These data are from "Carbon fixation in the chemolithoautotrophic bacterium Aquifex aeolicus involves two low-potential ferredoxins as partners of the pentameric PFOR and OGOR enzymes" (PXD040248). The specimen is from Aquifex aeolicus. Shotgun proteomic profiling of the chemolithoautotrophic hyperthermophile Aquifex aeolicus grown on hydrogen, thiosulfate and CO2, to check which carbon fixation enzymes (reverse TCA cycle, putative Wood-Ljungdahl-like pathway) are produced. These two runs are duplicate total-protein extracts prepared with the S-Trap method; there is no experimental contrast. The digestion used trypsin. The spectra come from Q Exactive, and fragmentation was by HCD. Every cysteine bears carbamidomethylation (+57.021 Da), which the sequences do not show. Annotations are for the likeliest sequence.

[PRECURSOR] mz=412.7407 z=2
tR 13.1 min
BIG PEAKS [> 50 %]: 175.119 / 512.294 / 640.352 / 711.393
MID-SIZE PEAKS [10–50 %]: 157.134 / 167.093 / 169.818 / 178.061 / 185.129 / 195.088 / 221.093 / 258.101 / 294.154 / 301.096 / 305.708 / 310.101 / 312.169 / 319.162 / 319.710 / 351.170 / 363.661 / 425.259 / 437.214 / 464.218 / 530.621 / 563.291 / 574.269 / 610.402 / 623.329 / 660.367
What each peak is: 175.119: y1 +R; 425.259: y3 +LH; 512.294: y4 +S; 640.352: y5 +Q; 711.393: y6 +A; 185.129: b2 +LA; 623.329: y5-NH3; 312.169: y5-NH3^2; 157.134: a2
Leading candidate: LAQSLHR
Match probability: 99%
Formula: C35H61N13O10
Precursor error: +0.5 ppm
Matched intensity: 47%
Bond coverage: 5 of 6
Source protein: 2-acylglycerophosphoethanolamine acyltransferase (aas, O67841)
Taxon: Aquifex aeolicus
Precursor neutral mass: 823.467 Da